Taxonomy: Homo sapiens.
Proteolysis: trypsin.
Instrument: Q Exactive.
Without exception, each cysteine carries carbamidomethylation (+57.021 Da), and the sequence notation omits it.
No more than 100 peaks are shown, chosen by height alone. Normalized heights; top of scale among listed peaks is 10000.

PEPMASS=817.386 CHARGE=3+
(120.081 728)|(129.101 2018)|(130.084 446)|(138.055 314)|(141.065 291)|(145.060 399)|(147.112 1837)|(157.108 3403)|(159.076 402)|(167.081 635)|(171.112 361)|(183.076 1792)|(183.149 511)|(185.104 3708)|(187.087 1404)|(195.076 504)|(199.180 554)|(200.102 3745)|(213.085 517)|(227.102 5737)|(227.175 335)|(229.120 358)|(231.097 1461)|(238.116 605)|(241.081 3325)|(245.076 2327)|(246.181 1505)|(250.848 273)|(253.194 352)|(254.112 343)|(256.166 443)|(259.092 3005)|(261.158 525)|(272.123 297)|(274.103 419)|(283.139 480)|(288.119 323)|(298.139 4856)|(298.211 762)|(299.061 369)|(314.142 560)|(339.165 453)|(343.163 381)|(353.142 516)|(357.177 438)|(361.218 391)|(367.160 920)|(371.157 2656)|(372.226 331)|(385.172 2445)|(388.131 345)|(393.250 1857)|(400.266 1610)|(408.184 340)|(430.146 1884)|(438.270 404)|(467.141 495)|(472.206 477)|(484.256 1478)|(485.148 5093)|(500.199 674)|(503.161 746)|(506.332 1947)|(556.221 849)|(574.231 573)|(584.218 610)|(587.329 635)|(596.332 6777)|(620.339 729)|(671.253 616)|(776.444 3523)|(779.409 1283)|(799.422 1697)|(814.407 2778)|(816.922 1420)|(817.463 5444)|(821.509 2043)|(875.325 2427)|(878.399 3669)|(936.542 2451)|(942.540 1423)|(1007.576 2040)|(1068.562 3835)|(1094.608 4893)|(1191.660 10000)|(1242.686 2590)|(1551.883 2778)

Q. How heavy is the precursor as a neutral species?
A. 2449.136 Da, i.e. (m/z − 1.00728) × 3.

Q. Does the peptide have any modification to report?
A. No, there is none to report.

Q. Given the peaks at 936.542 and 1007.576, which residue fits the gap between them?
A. They sit 71.034 apart, and that matches alanine (A) (residue mass 71.037).

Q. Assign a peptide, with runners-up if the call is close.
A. EEEDVSGEPEASPSADTTILFVK
Certainty: near certain

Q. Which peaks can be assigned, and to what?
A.
120.081	F immonium
129.101	y1-H2O
130.084	y1-NH3
141.065	int AS-H2O
145.060	int SG
147.112	y1
159.076	int AS
199.180	int IL-CO
227.102	int EP
227.175	int IL
231.097	a2
241.081	b2-H2O
245.076	int ED
246.181	y2
254.112	int SPS-H2O
259.092	b2
261.158	int LF
272.123	int SPS
274.103	int SGE
288.119	int EAS
298.139	int PEA
343.163	int ASPS
371.157	int SGEP
385.172	int PEAS
388.131	b3
393.250	y3
472.206	int PSADT
485.148	b4-H2O
503.161	b4
506.332	y4
584.218	b5-H2O
587.329	y11-H2O^2
596.332	y11^2
671.253	b6-H2O
779.409	y15-H2O^2
821.509	y7
875.325	b8
936.542	y8
1007.576	y9
1094.608	y10
1191.660	y11

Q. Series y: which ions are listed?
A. y1, y2, y3, y4, y7, y8, y9, y10 and y11.

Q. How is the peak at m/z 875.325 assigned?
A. m/z 875.325 is assigned as b8, that is, the first 8 residues (EEEDVSGE), charge 1+.

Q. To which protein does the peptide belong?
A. Translocon-associated protein subunit alpha (SSR1, P43307), residues 69 to 91.